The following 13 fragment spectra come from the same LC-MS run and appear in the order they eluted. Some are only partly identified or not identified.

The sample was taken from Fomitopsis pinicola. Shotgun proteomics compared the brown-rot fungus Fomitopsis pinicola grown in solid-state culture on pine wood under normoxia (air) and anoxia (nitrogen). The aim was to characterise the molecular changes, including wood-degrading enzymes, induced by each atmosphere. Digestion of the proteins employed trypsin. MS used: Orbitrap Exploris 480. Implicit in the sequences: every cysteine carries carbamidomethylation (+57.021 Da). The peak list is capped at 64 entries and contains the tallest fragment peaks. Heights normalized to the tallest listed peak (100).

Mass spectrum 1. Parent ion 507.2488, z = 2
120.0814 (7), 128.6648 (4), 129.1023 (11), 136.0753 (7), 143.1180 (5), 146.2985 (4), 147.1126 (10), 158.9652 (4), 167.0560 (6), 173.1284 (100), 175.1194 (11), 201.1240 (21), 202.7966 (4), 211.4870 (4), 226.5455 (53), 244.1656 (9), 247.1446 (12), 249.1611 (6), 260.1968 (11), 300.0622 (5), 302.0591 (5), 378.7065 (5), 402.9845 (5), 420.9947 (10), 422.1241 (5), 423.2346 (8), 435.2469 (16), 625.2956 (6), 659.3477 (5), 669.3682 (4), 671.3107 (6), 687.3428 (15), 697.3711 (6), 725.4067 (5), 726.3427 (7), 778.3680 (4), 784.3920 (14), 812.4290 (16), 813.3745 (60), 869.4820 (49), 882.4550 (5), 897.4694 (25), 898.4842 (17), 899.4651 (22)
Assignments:
| m/z | ion |
|---|---|
| 175.1194 | y_1+ +R |
| 423.2346 | y_3+ +FT |
| 625.2956 | y_5+ +SD |
| 726.3427 | y_6+ +T |
| 813.3745 | y_7+ +S |
| 201.1240 | b_2+ +TV |
| 173.1284 | a_2+ |
| 120.0814 | immonium F |
Candidates:
1. TVSTSDFTR	99%
Precursor mass error: +0.5 ppm; Backbone bonds with an ion: 5 of 8; Protein: ABM domain-containing protein (FOMPIDRAFT_1026285, S8DL44); Residues whose order the peaks leave open: T1-V2, S5-D6, F7-T8
Apparently also in the isolation window: LSSNREPLP, 2+, precursor 506.77. Ions: b_6+ 687.3428, b_7+ 784.3920, y_7+ 812.4290, y_8+ 899.4651

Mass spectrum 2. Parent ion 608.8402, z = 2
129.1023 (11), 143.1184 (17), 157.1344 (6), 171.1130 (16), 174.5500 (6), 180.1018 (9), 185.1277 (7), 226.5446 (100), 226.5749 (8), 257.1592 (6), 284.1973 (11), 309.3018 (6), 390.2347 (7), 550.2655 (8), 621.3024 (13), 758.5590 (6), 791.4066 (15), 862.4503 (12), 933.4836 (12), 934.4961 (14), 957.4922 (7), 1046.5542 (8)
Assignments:
| m/z | ion |
|---|---|
| 390.2347 | y_4+ |
| 550.2655 | y_5+ +C |
| 621.3024 | y_6+ +A |
| 791.4066 | y_8+ +AV |
| 862.4503 | y_9+ +A |
| 933.4836 | y_10+ +A |
| 171.1130 | b_2+ +AV |
| 284.1973 | b_3+ +I |
| 129.1023 | y_1-H2O+ |
| 143.1184 | a_2+ |
Candidates:
1. AVIAAAVACGVSK	99%
Precursor mass error: +1.1 ppm; Backbone bonds with an ion: 7 of 12; Protein: 3-beta hydroxysteroid dehydrogenase/isomerase domain-containing protein (FOMPIDRAFT_1032342, S8DV93); Residues whose order the peaks leave open: A1-V2, A6-V7, G10-K13

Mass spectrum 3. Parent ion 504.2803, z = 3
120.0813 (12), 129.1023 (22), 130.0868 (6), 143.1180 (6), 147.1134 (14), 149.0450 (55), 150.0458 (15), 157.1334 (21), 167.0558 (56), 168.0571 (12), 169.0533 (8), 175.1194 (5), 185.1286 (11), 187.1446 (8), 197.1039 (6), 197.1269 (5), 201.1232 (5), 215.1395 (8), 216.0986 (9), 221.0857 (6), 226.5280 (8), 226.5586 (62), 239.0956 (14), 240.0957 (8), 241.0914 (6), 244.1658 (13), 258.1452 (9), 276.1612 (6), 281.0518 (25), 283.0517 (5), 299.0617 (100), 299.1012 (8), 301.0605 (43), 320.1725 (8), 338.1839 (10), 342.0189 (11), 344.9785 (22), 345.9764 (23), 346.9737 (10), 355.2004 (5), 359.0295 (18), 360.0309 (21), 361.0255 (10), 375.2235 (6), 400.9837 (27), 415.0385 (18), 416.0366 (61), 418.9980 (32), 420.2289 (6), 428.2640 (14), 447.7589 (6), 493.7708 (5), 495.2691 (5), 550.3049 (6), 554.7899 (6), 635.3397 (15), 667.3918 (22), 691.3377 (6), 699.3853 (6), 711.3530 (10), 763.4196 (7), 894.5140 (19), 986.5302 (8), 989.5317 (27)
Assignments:
| m/z | ion |
|---|---|
| 147.1134 | y_1+ +K |
| 375.2235 | y_3+ +VE |
| 635.3397 | y_5+ +PY |
| 989.5317 | y_9+ |
| 495.2691 | y_9++ |
| 185.1286 | b_2+ +LA |
| 129.1023 | y_1-H2O+ |
| 130.0868 | y_1-NH3+ |
| 258.1452 | y_2-H2O+ |
| 554.7899 | y_10-H2O++ |
| 157.1334 | a_2+ |
Candidates:
1. LALSHPSVAPYVEK	90%
Precursor mass error: -0.0 ppm; Backbone bonds with an ion: 5 of 13; Protein: Transcription factor hoxa13 (FOMPIDRAFT_98017, S8E8K5); Residues whose order the peaks leave open: L1-A2, L3-H5, P6-A9, P10-Y11, V12-E13

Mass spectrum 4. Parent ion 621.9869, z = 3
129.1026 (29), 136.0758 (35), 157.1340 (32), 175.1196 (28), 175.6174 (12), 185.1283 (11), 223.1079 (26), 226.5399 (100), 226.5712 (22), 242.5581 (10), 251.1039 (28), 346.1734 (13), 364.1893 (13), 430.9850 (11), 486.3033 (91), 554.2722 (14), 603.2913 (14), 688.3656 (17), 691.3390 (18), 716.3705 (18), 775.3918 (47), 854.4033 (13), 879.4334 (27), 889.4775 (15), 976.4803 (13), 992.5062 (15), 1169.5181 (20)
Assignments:
| m/z | ion |
|---|---|
| 175.1196 | y_1+ +R |
| 486.3033 | y_4+ +PTI |
| 688.3656 | y_6+ +SD |
| 775.3918 | y_7+ +S |
| 185.1283 | b_2+ +AL |
| 976.4803 | b_8+ |
| 157.1340 | a_2+ |
| 136.0758 | immonium Y |
Candidates:
1. ALKDYQQELSSDPTIR	90%
Precursor mass error: +0.8 ppm; Backbone bonds with an ion: 6 of 15; Residues whose order the peaks leave open: A1-L2, K3-E8, S11-D12, P13-I15

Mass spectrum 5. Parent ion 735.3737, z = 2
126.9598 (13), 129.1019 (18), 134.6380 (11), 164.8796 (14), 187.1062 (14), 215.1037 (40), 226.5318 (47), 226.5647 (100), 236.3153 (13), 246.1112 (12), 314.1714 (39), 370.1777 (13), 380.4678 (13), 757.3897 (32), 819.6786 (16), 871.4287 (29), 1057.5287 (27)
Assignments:
| m/z | ion |
|---|---|
| 757.3897 | y_7+ |
| 871.4287 | y_8+ +N |
| 215.1037 | b_2+ +DV |
| 314.1714 | b_3+ +V |
| 129.1019 | y_1-H2O+ |
| 187.1062 | a_2+ |
Candidates:
1. DVVVWNPQQEGAK	90%
Precursor mass error: +1.2 ppm; Backbone bonds with an ion: 4 of 12; Protein: Glucose-6-phosphate 1-epimerase (FOMPIDRAFT_1157441, S8EGT8); Residues whose order the peaks leave open: D1-V2, V4-W5, P7-K13

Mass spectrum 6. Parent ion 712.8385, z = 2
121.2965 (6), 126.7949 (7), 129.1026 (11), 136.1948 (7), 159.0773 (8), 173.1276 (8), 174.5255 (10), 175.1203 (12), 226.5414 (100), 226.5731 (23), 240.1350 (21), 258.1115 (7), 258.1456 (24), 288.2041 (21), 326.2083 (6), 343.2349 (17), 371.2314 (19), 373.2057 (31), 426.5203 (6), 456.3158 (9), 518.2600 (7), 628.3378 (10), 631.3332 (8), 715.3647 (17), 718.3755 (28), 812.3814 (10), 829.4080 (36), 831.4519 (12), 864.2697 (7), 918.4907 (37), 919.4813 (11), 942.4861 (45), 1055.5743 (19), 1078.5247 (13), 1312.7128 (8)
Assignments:
| m/z | ion |
|---|---|
| 175.1203 | y_1+ +R |
| 288.2041 | y_2+ +L |
| 518.2600 | y_4+ +DD |
| 718.3755 | y_6+ +SL |
| 831.4519 | y_7+ +L |
| 918.4907 | y_8+ +S |
| 1078.5247 | y_9+ +C |
| 159.0773 | b_2+ +AS |
Candidates:
1. ASSTCSLSLDDLR	99%
Precursor mass error: +0.8 ppm; Backbone bonds with an ion: 8 of 12; Residues whose order the peaks leave open: A1-S2, S3-T4, S8-L9

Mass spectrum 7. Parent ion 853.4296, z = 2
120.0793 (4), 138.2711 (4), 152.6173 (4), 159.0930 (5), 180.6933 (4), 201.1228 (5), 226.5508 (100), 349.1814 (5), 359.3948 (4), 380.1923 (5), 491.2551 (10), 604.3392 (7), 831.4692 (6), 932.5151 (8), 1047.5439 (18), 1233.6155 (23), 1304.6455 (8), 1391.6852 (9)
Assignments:
| m/z | ion |
|---|---|
| 349.1814 | y_3+ +SSR |
| 491.2551 | y_5+ +AA |
| 604.3392 | y_6+ +I |
| 831.4692 | y_8+ +NL |
| 932.5151 | y_9+ +T |
| 1047.5439 | y_10+ +D |
| 1233.6155 | y_11+ +W |
| 1304.6455 | y_12+ +A |
| 1391.6852 | y_13+ +S |
| 201.1228 | b_2+ +VT |
| 159.0930 | immonium W |
Candidates:
1. VTNSAWDTNLIAASSR	99%
Precursor mass error: +0.9 ppm; Backbone bonds with an ion: 10 of 15; Residues whose order the peaks leave open: V1-T2, N9-L10, S14-R16

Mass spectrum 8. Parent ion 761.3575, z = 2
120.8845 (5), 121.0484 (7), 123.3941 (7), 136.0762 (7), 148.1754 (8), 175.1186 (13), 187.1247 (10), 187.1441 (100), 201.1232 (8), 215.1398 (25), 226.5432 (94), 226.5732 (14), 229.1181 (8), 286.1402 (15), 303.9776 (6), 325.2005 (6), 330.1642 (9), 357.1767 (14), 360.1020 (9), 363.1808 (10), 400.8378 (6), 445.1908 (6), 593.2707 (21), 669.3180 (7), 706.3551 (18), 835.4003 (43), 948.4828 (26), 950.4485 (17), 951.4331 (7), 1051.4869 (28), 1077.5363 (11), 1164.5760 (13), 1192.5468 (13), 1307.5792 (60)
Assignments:
| m/z | ion |
|---|---|
| 175.1186 | y_1+ +R |
| 363.1808 | y_3+ +GM |
| 593.2707 | y_5+ +TE |
| 706.3551 | y_6+ +I |
| 835.4003 | y_7+ +E |
| 948.4828 | y_8+ +I |
| 1077.5363 | y_9+ +E |
| 1192.5468 | y_10+ +D |
| 1307.5792 | y_11+ +D |
| 215.1398 | b_2+ +TI |
| 330.1642 | b_3+ +D |
| 445.1908 | b_4+ +D |
| 669.3180 | b_6-H2O+ |
| 187.1441 | a_2+ |
| 201.1232 | internal-ID-CO |
| 229.1181 | internal-ID |
| 360.1020 | internal-DDE |
Candidates:
1. TIDDEIEITEGMR	99%
Precursor mass error: -1.6 ppm; Backbone bonds with an ion: 9 of 12; Protein: Chaperonin GroL (FOMPIDRAFT_1025637, S8DXD9); Residues whose order the peaks leave open: T1-I2, T9-E10, G11-M12

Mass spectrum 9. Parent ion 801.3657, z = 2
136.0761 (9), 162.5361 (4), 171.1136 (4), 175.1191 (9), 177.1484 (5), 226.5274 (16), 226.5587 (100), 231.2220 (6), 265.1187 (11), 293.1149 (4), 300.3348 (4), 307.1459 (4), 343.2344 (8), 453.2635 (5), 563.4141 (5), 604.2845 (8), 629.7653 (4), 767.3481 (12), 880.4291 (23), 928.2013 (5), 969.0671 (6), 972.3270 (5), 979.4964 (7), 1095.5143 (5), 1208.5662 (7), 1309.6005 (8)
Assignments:
| m/z | ion |
|---|---|
| 175.1191 | y_1+ +R |
| 604.2845 | y_4+ +ENW |
| 767.3481 | y_5+ +Y |
| 880.4291 | y_6+ +L |
| 979.4964 | y_7+ +V |
| 1208.5662 | y_9+ +ND |
| 1309.6005 | y_10+ +T |
| 293.1149 | b_2+ +EY |
| 265.1187 | a_2+ |
| 136.0761 | immonium Y |
Candidates:
1. EYTNDVLYENWR	99%
Precursor mass error: +0.7 ppm; Backbone bonds with an ion: 7 of 11; Residues whose order the peaks leave open: E1-Y2, N4-D5, E9-W11

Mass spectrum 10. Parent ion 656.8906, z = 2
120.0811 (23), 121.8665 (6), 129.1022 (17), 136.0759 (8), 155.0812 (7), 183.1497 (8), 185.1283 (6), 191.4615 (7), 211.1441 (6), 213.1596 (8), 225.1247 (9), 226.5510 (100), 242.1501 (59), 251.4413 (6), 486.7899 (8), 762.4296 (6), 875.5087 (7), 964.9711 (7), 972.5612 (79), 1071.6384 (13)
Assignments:
| m/z | ion |
|---|---|
| 762.4296 | y_6+ |
| 875.5087 | y_7+ +L |
| 972.5612 | y_8+ +P |
| 486.7899 | y_8++ |
| 1071.6384 | y_9+ +V |
| 242.1501 | b_2+ +IQ |
| 225.1247 | b_2-NH3+ |
| 183.1497 | internal-PL-CO |
| 185.1283 | internal-IA |
| 211.1441 | internal-PL |
| 120.0811 | immonium F |
Candidates:
1. IQVPLFQQIAR	65%
2. IQVPLFQQLAR	20%
These differ only by I and L, which have the same mass.

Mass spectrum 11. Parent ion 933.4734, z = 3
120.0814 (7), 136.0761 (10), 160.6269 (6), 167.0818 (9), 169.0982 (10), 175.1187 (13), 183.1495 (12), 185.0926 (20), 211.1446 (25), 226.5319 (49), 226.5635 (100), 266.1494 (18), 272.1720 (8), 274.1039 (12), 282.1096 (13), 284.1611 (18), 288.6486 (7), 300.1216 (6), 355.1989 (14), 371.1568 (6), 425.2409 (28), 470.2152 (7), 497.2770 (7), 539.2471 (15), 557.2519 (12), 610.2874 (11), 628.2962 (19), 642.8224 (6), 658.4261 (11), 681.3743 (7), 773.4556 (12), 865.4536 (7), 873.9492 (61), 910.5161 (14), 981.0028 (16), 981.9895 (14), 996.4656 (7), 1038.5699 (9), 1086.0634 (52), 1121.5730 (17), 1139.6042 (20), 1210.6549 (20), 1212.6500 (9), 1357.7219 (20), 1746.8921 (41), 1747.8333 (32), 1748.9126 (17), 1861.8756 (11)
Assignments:
| m/z | ion |
|---|---|
| 175.1187 | y_1+ +R |
| 658.4261 | y_6+ |
| 773.4556 | y_7+ +D |
| 910.5161 | y_8+ +H |
| 1038.5699 | y_9+ +Q |
| 1139.6042 | y_10+ +T |
| 1210.6549 | y_11+ +A |
| 1357.7219 | y_12+ +F |
| 1746.8921 | y_15+ +PEY |
| 873.9492 | y_15++ |
| 1861.8756 | y_16+ +D |
| 981.0028 | y_17++ +V |
| 1086.0634 | y_19++ +PI |
| 1121.5730 | y_20++ +A |
| 274.1039 | b_3+ +SAD |
| 371.1568 | b_4+ +P |
| 557.2519 | b_6+ +SV |
| 628.2962 | b_7+ +A |
| 539.2471 | b_6-H2O+ |
| 610.2874 | b_7-H2O+ |
| 167.0818 | internal-PS-H2O |
| 169.0982 | internal-AP |
| 183.1495 | internal-PI-CO |
| 185.0926 | internal-PS |
| 211.1446 | internal-PI |
| 266.1494 | internal-PSV-H2O |
| 282.1096 | internal-DPS-H2O |
| 284.1611 | internal-PSV |
| 300.1216 | internal-DPS |
| 355.1989 | internal-PSVA |
| 425.2409 | internal-PIVD |
| 120.0814 | immonium F |
| 136.0761 | immonium Y |
Candidates:
1. SADPSVAPIVDPEYFATQHDATVLVR	99%
Precursor mass error: +2.2 ppm; Backbone bonds with an ion: 15 of 25; Protein: Glucose-methanol-choline oxidoreductase N-terminal domain-containing protein (FOMPIDRAFT_158549, S8ER84); Residues whose order the peaks leave open: S1-D3, S5-V6, P8-I9, P12-Y14, A21-V25

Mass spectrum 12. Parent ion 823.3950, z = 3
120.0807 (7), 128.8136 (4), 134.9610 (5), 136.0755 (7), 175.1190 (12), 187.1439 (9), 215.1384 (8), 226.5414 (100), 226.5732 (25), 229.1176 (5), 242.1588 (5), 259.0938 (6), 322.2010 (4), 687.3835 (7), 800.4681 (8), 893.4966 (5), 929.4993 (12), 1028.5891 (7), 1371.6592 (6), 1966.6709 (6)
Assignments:
| m/z | ion |
|---|---|
| 175.1190 | y_1+ +R |
| 687.3835 | y_6+ |
| 800.4681 | y_7+ +I |
| 929.4993 | y_8+ +E |
| 1028.5891 | y_9+ +V |
| 120.0807 | immonium F |
Candidates:
1. AM(+15.99)M(+15.99)PFSIVGSEEEVEIDGQLVR	60%
2. other	40%

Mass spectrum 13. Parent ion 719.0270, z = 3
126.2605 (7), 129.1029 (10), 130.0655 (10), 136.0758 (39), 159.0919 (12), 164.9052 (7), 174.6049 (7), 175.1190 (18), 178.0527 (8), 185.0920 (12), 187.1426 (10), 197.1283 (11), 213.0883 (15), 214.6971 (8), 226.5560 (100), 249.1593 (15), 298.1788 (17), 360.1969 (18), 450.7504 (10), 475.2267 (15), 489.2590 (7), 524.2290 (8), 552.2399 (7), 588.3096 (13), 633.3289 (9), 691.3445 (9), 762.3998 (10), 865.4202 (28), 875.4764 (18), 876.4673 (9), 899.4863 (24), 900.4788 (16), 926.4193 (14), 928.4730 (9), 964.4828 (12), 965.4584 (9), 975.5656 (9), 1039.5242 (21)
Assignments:
| m/z | ion |
|---|---|
| 175.1190 | y_1+ +R |
| 360.1969 | y_3+ +GQ |
| 475.2267 | y_4+ +D |
| 588.3096 | y_5+ +L |
| 865.4202 | y_7+ +NY |
| 964.4828 | y_8+ +V |
| 633.3289 | b_5+ |
| 249.1593 | a_2+ |
| 136.0758 | immonium Y |
Candidates:
1. YIQDIETQSLVNYLDGQR	90%
Precursor mass error: -0.1 ppm; Backbone bonds with an ion: 7 of 17; Protein: Piwi domain-containing protein (FOMPIDRAFT_1026619, S8DHV9); Residues whose order the peaks leave open: Y1-I5, E6-L10, N12-Y13, G16-Q17